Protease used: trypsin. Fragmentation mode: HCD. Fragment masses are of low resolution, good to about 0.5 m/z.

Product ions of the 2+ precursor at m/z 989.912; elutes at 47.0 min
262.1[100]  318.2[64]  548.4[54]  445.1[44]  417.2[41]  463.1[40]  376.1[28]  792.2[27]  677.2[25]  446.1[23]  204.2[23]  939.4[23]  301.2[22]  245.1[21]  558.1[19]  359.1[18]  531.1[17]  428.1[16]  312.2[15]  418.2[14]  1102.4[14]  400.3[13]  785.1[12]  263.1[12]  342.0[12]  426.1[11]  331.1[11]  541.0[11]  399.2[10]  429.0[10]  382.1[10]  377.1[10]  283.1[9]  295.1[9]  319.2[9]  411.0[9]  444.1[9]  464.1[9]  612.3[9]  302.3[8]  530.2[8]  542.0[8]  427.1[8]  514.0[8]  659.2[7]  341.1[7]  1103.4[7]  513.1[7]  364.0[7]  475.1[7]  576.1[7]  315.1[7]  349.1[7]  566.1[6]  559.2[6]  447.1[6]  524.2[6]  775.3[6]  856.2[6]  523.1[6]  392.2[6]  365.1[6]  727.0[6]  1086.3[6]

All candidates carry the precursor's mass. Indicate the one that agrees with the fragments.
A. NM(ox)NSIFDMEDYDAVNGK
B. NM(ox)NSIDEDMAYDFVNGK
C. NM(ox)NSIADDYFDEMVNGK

Best fit: C

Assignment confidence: 99%
Peak annotations:
y2: 204.2
y3: 318.2
y4: 417.2
y5: 548.4
y6: 677.2
y7: 792.2
y8: 939.4
y9: 1102.4
b2: 262.1
b3: 376.1
b4: 463.1
b5: 576.1
y3-NH3: 301.2
y4-H2O: 399.2
y4-NH3: 400.3
y6-H2O: 659.2
y7-NH3: 775.3
b2-NH3: 245.1
b3-NH3: 359.1
b4-H2O: 445.1
b3 isotope: 377.1
y4 isotope: 418.2
b4 isotope: 464.1
y9 isotope: 1103.4